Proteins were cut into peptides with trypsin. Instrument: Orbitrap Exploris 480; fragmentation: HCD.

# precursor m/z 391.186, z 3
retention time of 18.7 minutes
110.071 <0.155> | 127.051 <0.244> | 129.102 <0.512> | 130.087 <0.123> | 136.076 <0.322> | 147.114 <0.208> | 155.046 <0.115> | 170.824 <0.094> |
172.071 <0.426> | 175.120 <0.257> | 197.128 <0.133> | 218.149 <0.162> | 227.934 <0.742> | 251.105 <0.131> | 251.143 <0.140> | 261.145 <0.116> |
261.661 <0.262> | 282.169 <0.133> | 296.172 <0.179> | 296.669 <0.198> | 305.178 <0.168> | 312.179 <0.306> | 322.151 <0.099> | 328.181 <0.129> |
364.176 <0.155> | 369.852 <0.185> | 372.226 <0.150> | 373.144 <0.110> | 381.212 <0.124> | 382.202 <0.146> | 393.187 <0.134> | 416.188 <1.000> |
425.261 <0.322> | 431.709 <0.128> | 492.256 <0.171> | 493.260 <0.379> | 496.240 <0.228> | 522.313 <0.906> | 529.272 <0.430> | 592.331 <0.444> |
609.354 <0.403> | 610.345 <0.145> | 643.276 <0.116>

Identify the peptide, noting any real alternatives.
GRSDLM[+15.9949]DYAK - 99%

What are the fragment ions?
129.102 -> y1-H2O, 130.087 -> y1-NH3, 136.076 -> immonium Y, 147.114 -> y1, 218.149 -> y2, 369.852 -> precursor-CH4SO^3+, 381.212 -> y3, 416.188 -> b4, 496.240 -> y4, 529.272 -> b5, 643.276 -> y5

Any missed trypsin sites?
Total missed: 1 (after R2).

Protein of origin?
Argininosuccinate synthase (GW7_16540, G5AMV5, Heterocephalus glaber), residues 206 to 215 (not unique: other genes encoding it, 1).

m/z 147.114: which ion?
m/z 147.114 is identified as y1, representing the last residue (K), charge 1+.

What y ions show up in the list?
y1, y2, y3, y4 and y5.